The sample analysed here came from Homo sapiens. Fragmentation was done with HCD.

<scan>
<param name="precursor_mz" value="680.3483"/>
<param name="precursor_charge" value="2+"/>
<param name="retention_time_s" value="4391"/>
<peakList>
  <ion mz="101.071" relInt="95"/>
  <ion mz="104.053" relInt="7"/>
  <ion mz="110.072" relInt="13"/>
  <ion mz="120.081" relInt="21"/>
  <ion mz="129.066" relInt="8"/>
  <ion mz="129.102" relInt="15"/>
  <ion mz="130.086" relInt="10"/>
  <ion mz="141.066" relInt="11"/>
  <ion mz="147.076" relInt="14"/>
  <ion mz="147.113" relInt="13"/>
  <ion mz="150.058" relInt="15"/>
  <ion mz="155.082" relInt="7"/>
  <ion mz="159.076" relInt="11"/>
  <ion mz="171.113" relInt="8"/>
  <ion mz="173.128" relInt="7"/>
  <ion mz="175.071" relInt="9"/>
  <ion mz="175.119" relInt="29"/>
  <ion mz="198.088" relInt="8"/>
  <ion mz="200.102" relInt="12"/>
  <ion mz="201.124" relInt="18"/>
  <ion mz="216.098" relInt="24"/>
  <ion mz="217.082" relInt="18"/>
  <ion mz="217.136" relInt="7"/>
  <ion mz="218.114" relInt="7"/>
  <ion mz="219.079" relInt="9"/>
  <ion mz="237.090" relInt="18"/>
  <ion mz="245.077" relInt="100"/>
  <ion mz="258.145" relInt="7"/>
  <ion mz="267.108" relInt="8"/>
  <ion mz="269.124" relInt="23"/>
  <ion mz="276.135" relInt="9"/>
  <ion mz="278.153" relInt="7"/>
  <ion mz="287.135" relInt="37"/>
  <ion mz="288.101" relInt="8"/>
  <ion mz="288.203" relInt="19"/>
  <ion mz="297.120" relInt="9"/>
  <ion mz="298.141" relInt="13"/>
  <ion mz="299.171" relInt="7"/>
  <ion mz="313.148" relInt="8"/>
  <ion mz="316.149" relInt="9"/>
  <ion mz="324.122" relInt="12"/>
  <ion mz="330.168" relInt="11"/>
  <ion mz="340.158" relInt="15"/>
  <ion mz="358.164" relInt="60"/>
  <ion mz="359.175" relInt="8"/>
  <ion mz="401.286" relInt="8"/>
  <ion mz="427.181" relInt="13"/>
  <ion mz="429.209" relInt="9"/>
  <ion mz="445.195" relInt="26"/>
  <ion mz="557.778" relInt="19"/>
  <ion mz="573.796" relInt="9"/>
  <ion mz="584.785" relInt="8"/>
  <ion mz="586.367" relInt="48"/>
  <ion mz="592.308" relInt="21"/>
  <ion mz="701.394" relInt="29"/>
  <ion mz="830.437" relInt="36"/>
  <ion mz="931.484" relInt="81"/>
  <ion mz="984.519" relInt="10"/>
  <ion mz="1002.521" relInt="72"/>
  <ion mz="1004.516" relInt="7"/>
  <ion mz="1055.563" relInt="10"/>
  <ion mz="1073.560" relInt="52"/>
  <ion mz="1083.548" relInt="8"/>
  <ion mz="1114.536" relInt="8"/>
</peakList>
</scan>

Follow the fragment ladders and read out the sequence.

A neutral mass of 1358.682 Da follows from the precursor at m/z 680.3483 with charge 2+.

y series, read from the C-terminus, starting from water plus a proton (19.018):
y1 175.119: +156.101 = R
y2 288.203: +113.084 = L/I
y3 401.286: +113.083 = L/I
y5 586.367: +185.081 = a gap (could be A + N, or G + Q, in either order)
y6 701.394: +115.027 = D
y7 830.437: +129.043 = E
y8 931.484: +101.047 = T
y9 1002.521: +71.037 = A
y10 1073.560: +71.039 = A
Delta (MH+ - last y): 286.13 = unidentified residues

Beginning at a proton (1.007), read the b ions from the N-terminus:
b2 159.076: +158.069 = a gap (could be A + S, or G + T, in either order)
b3 287.135: +128.059 = Q
b5 429.209: +142.074 = a mass that would fit A + A

Together the steps give <gap 158.069>QAATED<gap 185.081>LLR, with each open stretch written as its mass. L is written for L/I.

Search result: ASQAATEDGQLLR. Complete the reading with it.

- AS: calculated 158.069, observed 158.069
- GQ: calculated 185.080, observed 185.081
Peptide mass: 1358.679 Da (calculated).

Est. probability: 0.99
Peaks accounted for: 175.12: y1; 288.20: y2; 401.29: y3; 586.37: y5; 701.39: y6; 830.44: y7; 931.48: y8; 1002.52: y9; 1073.56: y10; 159.08: b2; 287.14: b3; 429.21: b5; 984.52: y9-H2O; 592.31: y11-H2O^2; 141.07: b2-H2O; 269.12: b3-H2O; 340.16: b4-H2O; 198.09: int SQ-H2O; 200.10: int QA; 216.10: int SQ; 217.08: int ED-CO; 245.08: int ED; 299.17: int GQL; 101.07: Imm-Q